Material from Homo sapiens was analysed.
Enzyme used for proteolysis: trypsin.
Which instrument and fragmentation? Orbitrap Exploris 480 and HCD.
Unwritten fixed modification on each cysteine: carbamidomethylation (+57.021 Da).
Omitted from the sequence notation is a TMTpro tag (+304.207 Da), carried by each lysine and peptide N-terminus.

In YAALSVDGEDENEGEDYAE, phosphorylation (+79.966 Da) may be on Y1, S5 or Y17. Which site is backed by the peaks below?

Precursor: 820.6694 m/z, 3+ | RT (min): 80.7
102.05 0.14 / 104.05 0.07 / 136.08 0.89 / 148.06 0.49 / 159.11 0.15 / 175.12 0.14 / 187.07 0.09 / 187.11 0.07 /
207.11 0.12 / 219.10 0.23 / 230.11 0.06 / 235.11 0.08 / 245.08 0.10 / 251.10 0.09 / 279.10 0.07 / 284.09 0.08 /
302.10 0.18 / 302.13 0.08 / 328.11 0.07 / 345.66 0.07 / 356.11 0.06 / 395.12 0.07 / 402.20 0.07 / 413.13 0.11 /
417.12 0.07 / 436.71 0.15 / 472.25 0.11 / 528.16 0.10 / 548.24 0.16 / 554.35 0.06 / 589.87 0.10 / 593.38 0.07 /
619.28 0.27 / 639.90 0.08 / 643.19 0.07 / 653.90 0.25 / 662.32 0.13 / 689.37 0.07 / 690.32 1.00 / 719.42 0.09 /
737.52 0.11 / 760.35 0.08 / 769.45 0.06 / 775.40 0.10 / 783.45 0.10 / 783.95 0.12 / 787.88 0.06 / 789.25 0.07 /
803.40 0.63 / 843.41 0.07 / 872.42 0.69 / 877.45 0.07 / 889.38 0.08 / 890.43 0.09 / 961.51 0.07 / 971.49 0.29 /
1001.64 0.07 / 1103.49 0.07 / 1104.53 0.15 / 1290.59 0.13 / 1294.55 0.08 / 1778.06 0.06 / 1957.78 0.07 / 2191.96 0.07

The ion evidence from b(2) at 619.28, b(3) at 690.32 and b(4) at 803.40 matches a modified Y1 and not a modification on S5. A modification at Y1 accounts for b(2) at 619.28, b(3) at 690.32 and b(4) at 803.40, whereas one at Y17 does not. Y1 is the site: Y[Phospho]AALSVDGEDENEGEDYAE.

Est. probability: 99%
Fragment matches: {"148.06": "y(1)", "219.10": "y(2)", "548.24": "b(1)", "619.28": "b(2)", "690.32": "b(3)", "803.40": "b(4)", "890.43": "b(5)", "1104.53": "b(7)", "1290.59": "b(9)", "872.42": "b(5)-H2O", "971.49": "b(6)-H2O", "662.32": "a(3)", "775.40": "a(4)", "159.11": "internal SV-CO", "187.07": "internal GE", "187.11": "internal SV", "207.11": "internal YA-CO", "235.11": "internal YA", "245.08": "internal ED", "251.10": "internal DY-CO", "279.10": "internal DY", "284.09": "internal DGE-H2O", "302.10": "internal DGE", "302.13": "internal SVD", "417.12": "internal DGED", "102.05": "immonium E", "136.08": "immonium Y"}